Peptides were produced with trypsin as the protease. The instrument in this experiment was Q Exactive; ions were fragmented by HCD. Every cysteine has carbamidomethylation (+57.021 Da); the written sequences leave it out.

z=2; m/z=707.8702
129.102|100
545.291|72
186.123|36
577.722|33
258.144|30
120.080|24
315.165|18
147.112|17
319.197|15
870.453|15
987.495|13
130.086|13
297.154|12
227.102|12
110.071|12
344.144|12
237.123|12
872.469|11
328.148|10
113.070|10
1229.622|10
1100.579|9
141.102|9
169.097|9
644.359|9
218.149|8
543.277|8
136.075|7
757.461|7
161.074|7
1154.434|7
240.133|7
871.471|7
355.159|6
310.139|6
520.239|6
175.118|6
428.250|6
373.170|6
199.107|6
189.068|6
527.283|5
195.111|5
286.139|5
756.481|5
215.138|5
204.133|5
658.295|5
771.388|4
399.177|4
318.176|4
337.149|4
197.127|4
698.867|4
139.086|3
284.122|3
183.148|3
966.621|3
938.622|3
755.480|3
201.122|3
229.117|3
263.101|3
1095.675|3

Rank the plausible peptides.
GKELDDLVPETAK [high]

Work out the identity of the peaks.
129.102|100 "y1-H2O"
545.291|72 "y5"
186.123|36 "b2"
577.722|33 "?"
258.144|30 "int(KE)"
120.080|24 "?"
315.165|18 "b3"
147.112|17 "y1"
319.197|15 "y3"
870.453|15 "b8"
987.495|13 "y9"
130.086|13 "y1-NH3"
297.154|12 "b3-H2O"
227.102|12 "int(PE)"
110.071|12 "?"
344.144|12 "int(LDD)"
237.123|12 "?"
872.469|11 "y8"
328.148|10 "int(PET)"
113.070|10 "?"
1229.622|10 "y11"
1100.579|9 "y10"
141.102|9 "?"
169.097|9 "b2-NH3"
644.359|9 "y6"
218.149|8 "y2"
543.277|8 "b5"
136.075|7 "?"
757.461|7 "?"
161.074|7 "?"
1154.434|7 "?"
240.133|7 "int(KE-H2O)"
871.471|7 "?"
355.159|6 "?"
310.139|6 "int(PET-H2O)"
520.239|6 "?"
175.118|6 "?"
428.250|6 "b4"
373.170|6 "?"
199.107|6 "int(PE-CO)"
189.068|6 "?"
527.283|5 "y5-H2O"
195.111|5 "?"
286.139|5 "?"
756.481|5 "?"
215.138|5 "?"
204.133|5 "?"
658.295|5 "b6"
771.388|4 "b7"
399.177|4 "?"
318.176|4 "?"
337.149|4 "?"
197.127|4 "int(VP)"
698.867|4 "parent-H2O++"
139.086|3 "?"
284.122|3 "?"
183.148|3 "?"
966.621|3 "?"
938.622|3 "?"
755.480|3 "?"
201.122|3 "y2-NH3"
229.117|3 "int(LD)"
263.101|3 "?"
1095.675|3 "?"

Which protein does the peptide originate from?
Isoform 2 of SWI/SNF complex subunit SMARCC2 (SMARCC2, Q8TAQ2-2), residues 564 to 576.

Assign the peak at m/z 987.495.
m/z 987.495 = y9; the last 9 residues (DDLVPETAK), charge 1+.

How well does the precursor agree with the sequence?
Theoretical m/z 707.8748; mass error -6.6 ppm.